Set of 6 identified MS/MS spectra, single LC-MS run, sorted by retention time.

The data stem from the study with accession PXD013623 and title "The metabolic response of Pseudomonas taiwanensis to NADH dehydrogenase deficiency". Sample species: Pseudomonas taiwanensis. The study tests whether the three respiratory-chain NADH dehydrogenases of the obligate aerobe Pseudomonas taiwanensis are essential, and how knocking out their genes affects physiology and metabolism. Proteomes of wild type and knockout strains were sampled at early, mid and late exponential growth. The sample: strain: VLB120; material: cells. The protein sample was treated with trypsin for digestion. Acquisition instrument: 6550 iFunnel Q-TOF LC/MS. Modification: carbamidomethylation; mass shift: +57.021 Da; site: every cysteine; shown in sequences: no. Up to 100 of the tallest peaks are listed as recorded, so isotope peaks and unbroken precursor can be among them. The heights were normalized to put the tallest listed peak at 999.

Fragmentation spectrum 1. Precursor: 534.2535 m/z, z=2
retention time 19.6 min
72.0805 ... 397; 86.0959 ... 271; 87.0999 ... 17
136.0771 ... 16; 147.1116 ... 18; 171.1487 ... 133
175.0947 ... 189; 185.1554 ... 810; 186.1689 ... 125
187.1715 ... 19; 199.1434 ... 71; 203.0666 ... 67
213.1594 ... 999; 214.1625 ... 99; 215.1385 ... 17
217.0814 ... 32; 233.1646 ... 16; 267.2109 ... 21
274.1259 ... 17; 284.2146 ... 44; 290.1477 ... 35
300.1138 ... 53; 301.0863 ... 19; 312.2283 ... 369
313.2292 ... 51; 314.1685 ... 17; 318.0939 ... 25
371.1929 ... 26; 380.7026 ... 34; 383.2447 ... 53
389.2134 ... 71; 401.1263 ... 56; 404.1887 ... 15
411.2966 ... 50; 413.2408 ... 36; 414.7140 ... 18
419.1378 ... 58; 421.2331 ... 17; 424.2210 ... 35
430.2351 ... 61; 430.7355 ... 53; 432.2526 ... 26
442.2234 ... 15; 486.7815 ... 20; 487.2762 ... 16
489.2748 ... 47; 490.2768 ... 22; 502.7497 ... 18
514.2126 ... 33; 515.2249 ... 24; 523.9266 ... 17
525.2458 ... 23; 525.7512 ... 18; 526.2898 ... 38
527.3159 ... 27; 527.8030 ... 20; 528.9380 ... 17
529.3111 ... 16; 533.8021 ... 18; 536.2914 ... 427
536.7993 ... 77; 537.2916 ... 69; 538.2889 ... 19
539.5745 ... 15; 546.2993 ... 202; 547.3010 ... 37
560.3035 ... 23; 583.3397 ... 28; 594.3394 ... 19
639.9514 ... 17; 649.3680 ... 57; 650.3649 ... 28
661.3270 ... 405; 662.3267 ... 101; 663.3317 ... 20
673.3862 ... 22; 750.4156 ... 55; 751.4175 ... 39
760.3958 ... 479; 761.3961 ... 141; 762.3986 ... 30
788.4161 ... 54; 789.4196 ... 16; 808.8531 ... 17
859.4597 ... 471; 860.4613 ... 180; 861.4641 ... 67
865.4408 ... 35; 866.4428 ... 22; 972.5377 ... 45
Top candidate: DSDTLFVDR (very high)
Chemical formula: C45H70N12O18 | Precursor mass error: -0.6 ppm | Intensity explained: 22% | Protein's organism: Pseudomonas taiwanensis
Identified fragments: 536.2914 (y4); 72.0805 (immonium V); 86.0959 (immonium L/I); 389.2134 (y3); 537.2916 (y4 isotope); 203.0666 (b2); 419.1378 (b4); 649.3680 (y5); 401.1263 (b4-H2O); 750.4156 (y6); 751.4175 (y6 isotope); 424.2210 (y7-H2O 2+); 865.4408 (y7); 290.1477 (y2); 514.2126 (b5-H2O); 318.0939 (b3); 525.2458 (prec-H2O 2+); 866.4428 (y7 isotope); 525.7512 (prec-H2O 2+ isotope); 87.0999 (immonium L/I isotope)

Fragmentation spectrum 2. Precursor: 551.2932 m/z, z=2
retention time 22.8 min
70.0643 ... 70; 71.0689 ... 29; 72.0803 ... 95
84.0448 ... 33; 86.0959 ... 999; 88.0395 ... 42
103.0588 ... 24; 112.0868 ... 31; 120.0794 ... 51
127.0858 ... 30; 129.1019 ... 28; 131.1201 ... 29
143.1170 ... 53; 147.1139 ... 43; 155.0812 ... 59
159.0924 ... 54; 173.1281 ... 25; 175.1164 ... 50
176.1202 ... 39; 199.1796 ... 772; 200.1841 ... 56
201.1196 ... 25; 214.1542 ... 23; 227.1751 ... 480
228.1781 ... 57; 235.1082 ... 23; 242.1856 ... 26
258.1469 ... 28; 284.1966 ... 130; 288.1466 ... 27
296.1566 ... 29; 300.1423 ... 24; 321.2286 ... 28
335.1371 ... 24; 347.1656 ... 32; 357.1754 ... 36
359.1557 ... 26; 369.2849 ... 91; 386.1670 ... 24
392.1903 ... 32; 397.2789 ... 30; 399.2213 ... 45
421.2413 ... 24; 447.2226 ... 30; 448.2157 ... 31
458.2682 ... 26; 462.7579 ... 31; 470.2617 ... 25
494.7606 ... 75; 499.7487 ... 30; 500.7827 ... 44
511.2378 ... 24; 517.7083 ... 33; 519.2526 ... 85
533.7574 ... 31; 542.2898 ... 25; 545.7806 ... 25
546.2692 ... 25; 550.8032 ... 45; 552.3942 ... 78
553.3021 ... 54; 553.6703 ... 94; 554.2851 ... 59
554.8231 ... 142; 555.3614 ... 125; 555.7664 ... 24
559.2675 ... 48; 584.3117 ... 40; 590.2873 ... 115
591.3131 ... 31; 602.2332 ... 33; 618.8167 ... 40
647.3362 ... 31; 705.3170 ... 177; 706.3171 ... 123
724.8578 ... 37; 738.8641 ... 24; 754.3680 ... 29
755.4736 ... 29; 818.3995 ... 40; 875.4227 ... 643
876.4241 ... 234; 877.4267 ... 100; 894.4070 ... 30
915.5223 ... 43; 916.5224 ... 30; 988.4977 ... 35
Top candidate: LIGLDAATGDR (very high)
Chemical formula: C46H80N14O17 | Precursor mass error: -9.7 ppm | Intensity explained: 66% | Protein's organism: Pseudomonas taiwanensis
Identified fragments: 86.0959 (immonium L/I); 199.1796 (a2); 875.4227 (y9); 227.1751 (b2); 876.4241 (y9 isotope); 705.3170 (y7); 284.1966 (b3); 706.3171 (y7 isotope); 590.2873 (y6); 877.4267 (y9 2nd isotope); 369.2849 (a4); 519.2526 (y5); 494.7606 (y10 2+); 228.1781 (b2 isotope); 200.1841 (a2 isotope); 175.1164 (y1); 399.2213 (int(IGLD)); 88.0395 (immonium D); 818.3995 (y8); 357.1754 (int(GLDA)); 988.4977 (y10); 347.1656 (y3); 448.2157 (y4); 112.0868 (immonium R-NH3); 397.2789 (b4); 359.1557 (int(DAAT)); 542.2898 (prec-H2O 2+)

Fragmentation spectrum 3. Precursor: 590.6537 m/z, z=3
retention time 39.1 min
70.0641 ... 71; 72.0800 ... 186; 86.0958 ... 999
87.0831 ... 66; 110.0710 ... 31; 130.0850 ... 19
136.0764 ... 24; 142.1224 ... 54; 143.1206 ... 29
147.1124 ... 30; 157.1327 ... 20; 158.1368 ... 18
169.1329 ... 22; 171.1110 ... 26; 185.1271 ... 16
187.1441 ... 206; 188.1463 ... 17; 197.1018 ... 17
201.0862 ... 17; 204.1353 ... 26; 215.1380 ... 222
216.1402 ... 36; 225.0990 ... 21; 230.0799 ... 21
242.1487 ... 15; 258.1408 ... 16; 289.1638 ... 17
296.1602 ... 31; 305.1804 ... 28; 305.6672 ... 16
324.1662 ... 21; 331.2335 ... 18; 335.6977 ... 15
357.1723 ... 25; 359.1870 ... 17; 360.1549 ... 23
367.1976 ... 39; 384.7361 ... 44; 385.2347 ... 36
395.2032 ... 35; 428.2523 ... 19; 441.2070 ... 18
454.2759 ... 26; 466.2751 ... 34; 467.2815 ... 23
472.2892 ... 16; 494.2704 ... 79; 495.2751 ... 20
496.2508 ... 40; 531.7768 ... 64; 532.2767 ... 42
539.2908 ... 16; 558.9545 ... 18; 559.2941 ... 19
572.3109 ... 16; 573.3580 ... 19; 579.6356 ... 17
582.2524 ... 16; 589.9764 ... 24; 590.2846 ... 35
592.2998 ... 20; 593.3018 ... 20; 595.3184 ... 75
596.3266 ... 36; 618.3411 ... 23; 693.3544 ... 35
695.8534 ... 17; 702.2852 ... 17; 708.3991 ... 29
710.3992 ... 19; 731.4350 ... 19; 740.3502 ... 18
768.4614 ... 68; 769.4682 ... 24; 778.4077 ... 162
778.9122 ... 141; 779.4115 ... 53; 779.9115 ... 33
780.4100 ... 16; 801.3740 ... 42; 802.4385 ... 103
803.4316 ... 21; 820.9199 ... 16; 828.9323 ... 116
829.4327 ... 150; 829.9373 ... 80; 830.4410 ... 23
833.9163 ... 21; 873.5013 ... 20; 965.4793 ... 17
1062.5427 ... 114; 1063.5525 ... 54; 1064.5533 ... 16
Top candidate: ITGISHVPYNDLEALK (high)
Chemical formula: C80H128N20O25 | Precursor mass error: +1.9 ppm | Intensity explained: 67% | Protein's organism: Pseudomonas taiwanensis
Identified fragments: 86.0958 (immonium L/I); 215.1380 (b2); 187.1441 (a2); 72.0800 (immonium V); 778.4077 (y14 2+); 829.4327 (y15 2+ isotope); 778.9122 (y14 2+ isotope); 828.9323 (y15 2+); 1062.5427 (y9); 829.9373 (y15 2+ 2nd isotope); 70.0641 (immonium P); 531.7768 (y9 2+); 1063.5525 (y9 isotope); 779.4115 (y14 2+ 2nd isotope); 532.2767 (y9 2+ isotope); 216.1402 (b2 isotope); 395.2032 (int(GISH)); 693.3544 (y12 2+); 779.9115 (y14 2+ 3rd isotope); 110.0710 (immonium H); 147.1124 (y1); 708.3991 (b7); 171.1110 (int(GI)); 136.0764 (immonium Y); 830.4410 (y15 2+ 3rd isotope); 324.1662 (int(SHV)); 225.0990 (int(SH)); 157.1327 (int(AL-CO)); 573.3580 (y5); 130.0850 (y1-NH3); 331.2335 (y3); 197.1018 (int(SH-CO)); 188.1463 (a2 isotope); 201.0862 (int(EA)); 1064.5533 (y9 2nd isotope); 572.3109 (y10-H2O 2+); 185.1271 (int(AL))

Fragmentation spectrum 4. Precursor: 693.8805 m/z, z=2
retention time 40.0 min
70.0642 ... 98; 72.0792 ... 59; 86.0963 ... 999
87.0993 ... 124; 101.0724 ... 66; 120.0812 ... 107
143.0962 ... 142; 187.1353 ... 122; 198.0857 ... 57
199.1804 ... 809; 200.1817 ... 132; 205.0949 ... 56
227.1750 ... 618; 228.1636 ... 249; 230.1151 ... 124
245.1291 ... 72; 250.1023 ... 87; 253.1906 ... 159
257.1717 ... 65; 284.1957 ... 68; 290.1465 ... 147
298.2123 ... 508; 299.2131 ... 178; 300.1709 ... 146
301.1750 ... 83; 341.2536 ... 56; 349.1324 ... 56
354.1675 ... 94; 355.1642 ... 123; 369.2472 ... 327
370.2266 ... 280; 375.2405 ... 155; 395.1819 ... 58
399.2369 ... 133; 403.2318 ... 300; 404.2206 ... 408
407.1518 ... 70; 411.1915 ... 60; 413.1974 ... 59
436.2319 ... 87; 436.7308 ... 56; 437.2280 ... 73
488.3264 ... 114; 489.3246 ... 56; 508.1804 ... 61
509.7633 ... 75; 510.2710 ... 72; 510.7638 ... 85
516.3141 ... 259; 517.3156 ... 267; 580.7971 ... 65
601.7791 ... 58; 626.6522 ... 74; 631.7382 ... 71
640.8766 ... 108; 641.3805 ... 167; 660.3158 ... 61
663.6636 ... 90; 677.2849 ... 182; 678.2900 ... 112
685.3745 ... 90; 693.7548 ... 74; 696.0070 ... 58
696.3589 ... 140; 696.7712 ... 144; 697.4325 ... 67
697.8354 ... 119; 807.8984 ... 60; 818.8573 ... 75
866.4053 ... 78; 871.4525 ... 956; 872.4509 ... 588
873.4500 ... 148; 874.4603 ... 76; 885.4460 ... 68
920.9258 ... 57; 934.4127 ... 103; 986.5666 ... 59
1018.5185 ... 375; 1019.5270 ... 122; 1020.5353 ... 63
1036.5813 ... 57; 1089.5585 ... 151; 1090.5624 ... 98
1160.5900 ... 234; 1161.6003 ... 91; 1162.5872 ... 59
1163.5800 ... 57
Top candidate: ILAAFPEQLGAEK (high)
Chemical formula: C64H103N15O19 | Precursor mass error: -6.5 ppm | Intensity explained: 59%
Identified fragments: 86.0963 (immonium L/I); 871.4525 (y8); 199.1804 (a2); 227.1750 (b2); 872.4509 (y8 isotope); 298.2123 (b3); 404.2206 (y4); 1018.5185 (y9); 369.2472 (b4); 403.2318 (int(LAAF)); 516.3141 (b5); 1160.5900 (y11); 299.2131 (b3 isotope); 1089.5585 (y10); 873.4500 (y8 2nd isotope); 200.1817 (a2 isotope); 87.0993 (immonium L/I isotope); 1019.5270 (y9 isotope); 120.0812 (immonium F); 70.0642 (immonium P); 1090.5624 (y10 isotope); 1161.6003 (y11 isotope); 685.3745 (prec-NH3 2+); 436.2319 (y8 2+); 874.4603 (y8 3rd isotope); 509.7633 (y9 2+); 245.1291 (int(FP)); 580.7971 (y11 2+); 1020.5353 (y9 2nd isotope); 341.2536 (a4); 436.7308 (y8 2+ isotope)

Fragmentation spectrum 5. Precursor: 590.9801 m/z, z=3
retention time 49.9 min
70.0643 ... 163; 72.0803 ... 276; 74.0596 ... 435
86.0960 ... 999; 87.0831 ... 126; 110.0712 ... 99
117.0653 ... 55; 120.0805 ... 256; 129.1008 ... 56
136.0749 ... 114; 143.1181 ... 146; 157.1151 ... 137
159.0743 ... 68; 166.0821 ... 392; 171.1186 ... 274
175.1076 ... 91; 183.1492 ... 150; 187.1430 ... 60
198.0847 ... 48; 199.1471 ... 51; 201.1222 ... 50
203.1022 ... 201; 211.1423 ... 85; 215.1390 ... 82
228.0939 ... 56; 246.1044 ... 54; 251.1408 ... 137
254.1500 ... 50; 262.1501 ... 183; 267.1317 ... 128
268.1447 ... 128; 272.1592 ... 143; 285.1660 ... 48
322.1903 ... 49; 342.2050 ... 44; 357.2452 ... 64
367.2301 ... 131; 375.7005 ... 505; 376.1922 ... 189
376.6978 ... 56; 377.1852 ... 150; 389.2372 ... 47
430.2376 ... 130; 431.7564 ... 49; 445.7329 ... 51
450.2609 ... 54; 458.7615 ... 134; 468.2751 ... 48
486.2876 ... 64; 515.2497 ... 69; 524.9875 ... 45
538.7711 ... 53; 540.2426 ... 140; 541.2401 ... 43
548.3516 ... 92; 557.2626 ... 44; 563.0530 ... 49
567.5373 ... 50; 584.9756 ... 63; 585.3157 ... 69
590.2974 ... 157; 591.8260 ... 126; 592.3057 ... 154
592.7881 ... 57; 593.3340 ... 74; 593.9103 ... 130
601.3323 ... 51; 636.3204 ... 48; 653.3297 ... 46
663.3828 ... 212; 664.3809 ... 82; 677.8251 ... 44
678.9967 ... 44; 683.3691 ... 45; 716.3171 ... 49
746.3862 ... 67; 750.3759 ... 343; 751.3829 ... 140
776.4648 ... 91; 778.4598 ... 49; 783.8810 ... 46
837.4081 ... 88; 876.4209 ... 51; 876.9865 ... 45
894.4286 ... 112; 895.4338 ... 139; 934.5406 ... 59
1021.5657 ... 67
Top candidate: IHALLDLTGSPIYDSR (very high)
Chemical formula: C79H127N21O25 | Precursor mass error: -7.2 ppm | Intensity explained: 39% | Protein's organism: Pseudomonas taiwanensis
Identified fragments: 86.0960 (immonium L/I); 74.0596 (immonium T); 750.3759 (y6); 663.3828 (b6); 262.1501 (y2); 70.0643 (immonium P); 272.1592 (int(LTG)); 540.2426 (y4); 751.3829 (y6 isotope); 458.7615 (b9-H2O 2+); 136.0749 (immonium Y); 894.4286 (y8); 110.0712 (immonium H); 548.3516 (b5); 776.4648 (b7); 837.4081 (y7); 664.3809 (b6 isotope); 585.3157 (prec-H2O 3+ isotope); 746.3862 (b14-H2O 2+); 1021.5657 (b10); 584.9756 (prec-H2O 3+); 934.5406 (b9); 876.4209 (y8-H2O); 254.1500 (int(LTG-H2O)); 322.1903 (b3); 653.3297 (y5)

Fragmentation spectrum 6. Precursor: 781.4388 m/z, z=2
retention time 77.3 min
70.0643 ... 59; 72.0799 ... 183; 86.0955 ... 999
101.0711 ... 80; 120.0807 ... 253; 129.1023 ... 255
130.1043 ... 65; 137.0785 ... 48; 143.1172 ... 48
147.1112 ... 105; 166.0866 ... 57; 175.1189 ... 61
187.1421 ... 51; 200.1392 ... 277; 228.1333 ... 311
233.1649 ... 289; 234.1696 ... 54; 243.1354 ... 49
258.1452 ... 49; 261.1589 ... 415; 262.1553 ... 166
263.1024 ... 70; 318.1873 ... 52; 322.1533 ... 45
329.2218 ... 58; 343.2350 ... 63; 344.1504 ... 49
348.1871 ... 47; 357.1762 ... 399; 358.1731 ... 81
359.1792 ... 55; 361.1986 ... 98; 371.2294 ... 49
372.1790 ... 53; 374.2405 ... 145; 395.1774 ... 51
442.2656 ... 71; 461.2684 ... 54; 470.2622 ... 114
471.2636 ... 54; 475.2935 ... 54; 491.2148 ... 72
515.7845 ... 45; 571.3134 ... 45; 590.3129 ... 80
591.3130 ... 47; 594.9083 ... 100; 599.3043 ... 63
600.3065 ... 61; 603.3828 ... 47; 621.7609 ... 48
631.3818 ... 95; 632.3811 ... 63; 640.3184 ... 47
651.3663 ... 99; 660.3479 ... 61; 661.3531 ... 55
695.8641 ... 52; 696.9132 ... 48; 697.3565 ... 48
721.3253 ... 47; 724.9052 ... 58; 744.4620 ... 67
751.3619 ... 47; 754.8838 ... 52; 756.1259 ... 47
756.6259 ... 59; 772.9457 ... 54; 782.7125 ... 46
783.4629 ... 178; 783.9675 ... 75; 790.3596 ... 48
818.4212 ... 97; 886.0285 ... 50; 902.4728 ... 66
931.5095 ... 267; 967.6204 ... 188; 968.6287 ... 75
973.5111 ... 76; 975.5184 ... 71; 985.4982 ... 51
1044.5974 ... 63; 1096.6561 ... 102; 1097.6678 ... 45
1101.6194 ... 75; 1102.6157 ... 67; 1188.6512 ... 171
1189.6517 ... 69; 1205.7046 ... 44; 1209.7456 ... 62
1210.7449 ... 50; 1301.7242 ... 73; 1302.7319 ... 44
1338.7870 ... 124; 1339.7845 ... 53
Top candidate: IFISGLLDITDNLK (very high)
Chemical formula: C72H120N16O22 | Precursor mass error: -8.5 ppm | Intensity explained: 51%
Identified fragments: 86.0955 (immonium L/I); 261.1589 (b2); 228.1333 (int(NL)); 233.1649 (a2); 200.1392 (int(NL-CO)); 931.5095 (y8); 129.1023 (y1-H2O); 120.0807 (immonium F); 1188.6512 (b11); 374.2405 (b3); 147.1112 (y1); 651.3663 (y12 2+); 818.4212 (y7); 631.3818 (b6); 590.3129 (y5); 1101.6194 (y10); 1301.7242 (y12); 1189.6517 (b11 isotope); 744.4620 (b7); 1102.6157 (y10 isotope); 130.1043 (y1-H2O isotope); 632.3811 (b6 isotope); 1044.5974 (y9); 724.9052 (y13 2+); 772.9457 (prec-NH3 2+); 234.1696 (a2 isotope); 461.2684 (b4); 258.1452 (int(ISG)); 371.2294 (int(ISGL)); 591.3130 (y5 isotope); 603.3828 (a6); 1302.7319 (y12 isotope)